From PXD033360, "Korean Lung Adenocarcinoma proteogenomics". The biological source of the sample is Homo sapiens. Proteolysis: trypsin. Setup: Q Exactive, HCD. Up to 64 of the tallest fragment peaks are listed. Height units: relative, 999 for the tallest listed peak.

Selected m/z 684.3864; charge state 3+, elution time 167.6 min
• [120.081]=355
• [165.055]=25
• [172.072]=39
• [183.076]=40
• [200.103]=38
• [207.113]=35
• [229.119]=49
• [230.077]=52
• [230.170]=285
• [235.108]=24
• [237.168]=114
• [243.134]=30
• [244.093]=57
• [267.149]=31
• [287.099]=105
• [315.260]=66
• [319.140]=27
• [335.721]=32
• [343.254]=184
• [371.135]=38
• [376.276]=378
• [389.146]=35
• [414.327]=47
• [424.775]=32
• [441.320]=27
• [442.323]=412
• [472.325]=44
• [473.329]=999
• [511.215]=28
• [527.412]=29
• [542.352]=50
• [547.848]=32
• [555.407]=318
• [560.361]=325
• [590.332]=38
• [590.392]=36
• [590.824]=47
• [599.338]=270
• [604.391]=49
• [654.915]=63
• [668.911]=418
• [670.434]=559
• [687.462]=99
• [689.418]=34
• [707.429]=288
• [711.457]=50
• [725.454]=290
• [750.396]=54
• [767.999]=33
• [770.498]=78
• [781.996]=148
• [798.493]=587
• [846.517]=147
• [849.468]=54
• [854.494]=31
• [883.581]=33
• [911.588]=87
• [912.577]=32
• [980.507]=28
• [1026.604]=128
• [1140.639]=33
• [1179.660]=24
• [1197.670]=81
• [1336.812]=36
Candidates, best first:
  (+229.16)-LVIDQIDNGFFSPK(+229.16) - 90%
Mods: a TMT 6/10/11-plex tag on the N-terminus and a TMT 6/10/11-plex tag on K14
Monoisotopic mass: 2050.1505 Da
Backbone bonds with an ion: 12 of 13
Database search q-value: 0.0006
Measured neutral mass: 2050.137 Da
Identified fragments:
- y1, 376.28
- y2, 473.33
- y2++, 237.17
- y3, 560.36
- y4, 707.43
- y5, 854.49
- b1, 343.25
- b2, 442.32
- b3, 555.41
- b4, 670.43
- b5, 798.49
- b7, 1026.60
- b8, 1140.64
- b9, 1197.67
- y3-H2O, 542.35
- y4-H2O, 689.42
- b9-H2O, 1179.66
- a1, 315.26
- a2, 414.33
- a3, 527.41
- a5, 770.50
- internal-NG, 172.07
- internal-FS-CO, 207.11
- internal-ID, 229.12
- internal-DN, 230.08
- internal-FS, 235.11
- internal-DQ, 244.09
- internal-DNG, 287.10
- internal-NGF, 319.14
- imm F, 120.08
- intact tag, 230.17